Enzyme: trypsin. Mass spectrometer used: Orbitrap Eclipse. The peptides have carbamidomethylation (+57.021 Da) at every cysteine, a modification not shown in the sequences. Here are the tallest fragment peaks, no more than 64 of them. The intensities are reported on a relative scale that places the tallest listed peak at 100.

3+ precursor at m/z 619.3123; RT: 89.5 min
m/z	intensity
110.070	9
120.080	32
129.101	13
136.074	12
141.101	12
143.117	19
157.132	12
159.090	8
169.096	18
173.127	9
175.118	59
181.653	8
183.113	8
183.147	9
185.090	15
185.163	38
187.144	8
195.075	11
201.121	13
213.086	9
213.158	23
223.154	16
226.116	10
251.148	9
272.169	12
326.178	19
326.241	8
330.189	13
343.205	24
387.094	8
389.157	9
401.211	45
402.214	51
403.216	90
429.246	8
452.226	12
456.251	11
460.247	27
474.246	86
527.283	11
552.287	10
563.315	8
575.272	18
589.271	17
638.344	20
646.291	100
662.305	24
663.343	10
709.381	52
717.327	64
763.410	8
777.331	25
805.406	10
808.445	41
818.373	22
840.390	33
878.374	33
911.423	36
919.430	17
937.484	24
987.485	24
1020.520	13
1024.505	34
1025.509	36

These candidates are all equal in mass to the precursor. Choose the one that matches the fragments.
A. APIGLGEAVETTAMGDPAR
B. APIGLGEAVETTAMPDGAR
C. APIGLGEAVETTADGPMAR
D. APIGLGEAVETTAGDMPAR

APIGLGEAVETTAGDMPAR, labeled D.

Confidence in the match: 99%
Ion assignments:
y(6)+	646.291
y(4)+	474.246
y(7)+	717.327
y(1)+	175.118
b(8)+	709.381
b(9)+	808.445
y(3)+	343.205
b(10)+	937.484
y(8)+	818.373
b(7)+	638.344
y(3)-NH3+	326.178
b(2)+	169.096
y(5)+	589.271
y(9)+	919.430
b(11)-H2O+	1020.520
a(2)+	141.101
Apparently also in the isolation window: GLFGVECDVTDSDAVDR [z=3] - y(4)+ 460.247, y(5)+ 575.272, y(6)+ 662.305, y(7)+ 777.331, y(8)+ 878.374